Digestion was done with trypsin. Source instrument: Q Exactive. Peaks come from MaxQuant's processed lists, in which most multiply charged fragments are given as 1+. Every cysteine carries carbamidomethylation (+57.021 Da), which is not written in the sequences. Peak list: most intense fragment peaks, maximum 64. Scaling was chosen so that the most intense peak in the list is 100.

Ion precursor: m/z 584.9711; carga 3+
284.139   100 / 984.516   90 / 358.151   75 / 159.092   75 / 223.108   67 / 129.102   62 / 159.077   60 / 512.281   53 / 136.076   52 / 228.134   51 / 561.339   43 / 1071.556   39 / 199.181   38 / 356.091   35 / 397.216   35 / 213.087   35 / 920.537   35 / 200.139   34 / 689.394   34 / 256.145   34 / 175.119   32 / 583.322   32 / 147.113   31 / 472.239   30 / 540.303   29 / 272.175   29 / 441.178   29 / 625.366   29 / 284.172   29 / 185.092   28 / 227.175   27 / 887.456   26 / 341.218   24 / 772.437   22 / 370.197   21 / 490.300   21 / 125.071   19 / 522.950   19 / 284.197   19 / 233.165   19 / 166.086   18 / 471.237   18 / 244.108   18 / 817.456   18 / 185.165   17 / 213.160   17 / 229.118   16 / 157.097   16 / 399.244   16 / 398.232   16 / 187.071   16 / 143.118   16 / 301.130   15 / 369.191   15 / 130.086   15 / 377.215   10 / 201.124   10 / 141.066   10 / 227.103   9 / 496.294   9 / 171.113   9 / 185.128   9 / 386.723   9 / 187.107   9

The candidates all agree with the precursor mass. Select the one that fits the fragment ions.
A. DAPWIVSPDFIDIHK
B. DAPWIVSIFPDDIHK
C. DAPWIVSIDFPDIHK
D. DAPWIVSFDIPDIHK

Candidate A. b and y ions matched to peaks: 10 for A, 6 for B, 6 for C and 6 for D.

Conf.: 99%
Assigned peaks: 129.102: y1-H2O, 130.086: y1-NH3, 147.113: y1, 159.077: a2, 159.092: imm W, 187.071: b2, 284.172: y2, 386.723: y6++, 496.294: internal PWIV, 512.281: y4, 522.950: y13+++, 583.322: internal PWIVS, 625.366: y5, 772.437: y6, 887.456: y7, 984.516: y8, 1071.556: y9